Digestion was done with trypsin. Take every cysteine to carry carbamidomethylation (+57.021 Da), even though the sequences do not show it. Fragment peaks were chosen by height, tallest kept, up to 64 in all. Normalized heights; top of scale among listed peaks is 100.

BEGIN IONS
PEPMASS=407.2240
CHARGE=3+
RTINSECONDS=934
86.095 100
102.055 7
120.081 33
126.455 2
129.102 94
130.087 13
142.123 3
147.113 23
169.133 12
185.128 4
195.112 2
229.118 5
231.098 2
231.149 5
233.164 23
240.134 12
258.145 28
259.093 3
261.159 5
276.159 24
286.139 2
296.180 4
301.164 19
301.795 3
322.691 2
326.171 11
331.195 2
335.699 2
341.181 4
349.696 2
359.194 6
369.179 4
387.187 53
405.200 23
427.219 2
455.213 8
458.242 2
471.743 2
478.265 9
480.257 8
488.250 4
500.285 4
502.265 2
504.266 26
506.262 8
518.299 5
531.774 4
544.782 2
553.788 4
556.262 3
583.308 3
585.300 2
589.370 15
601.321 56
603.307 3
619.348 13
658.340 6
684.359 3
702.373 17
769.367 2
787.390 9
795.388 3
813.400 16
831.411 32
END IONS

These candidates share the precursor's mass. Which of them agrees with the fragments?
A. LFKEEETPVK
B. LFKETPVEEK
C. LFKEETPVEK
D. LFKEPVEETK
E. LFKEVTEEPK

B; LFKETPVEEK. Counting the matched b and y ions gives 7 for A, 13 for B, 8 for C, 7 for D and 8 for E.

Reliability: 99%
Peak annotations: 86.10: imm(L/I); 129.10: y1-H2O+; 601.32: y5+; 387.19: y3-H2O+; 120.08: imm(F); 831.41: y7+; 258.15: y2-H2O+; 504.27: y4+; 276.16: y2+; 405.20: y3+; 147.11: y1+; 233.16: a2+; 301.16: y5++; 702.37: y6+; 813.40: y7-H2O+; 619.35: b5+; 130.09: y1-NH3+; 326.17: PVE internal; 455.21: PVEE internal; 506.26: FKET internal; 480.26: y8++; 102.06: imm(E); 359.19: KET internal; 518.30: b4+; 229.12: VE internal; 261.16: b2+; 553.79: y9++; 500.29: b4-H2O+; 341.18: KET-H2O internal; 583.31: y5-H2O+; 259.09: EE internal; 684.36: y6-H2O+; 427.22: ETPV internal; 471.74: y8-NH3++; 231.10: ET internal; 544.78: y9-H2O++; 349.70: b6-H2O++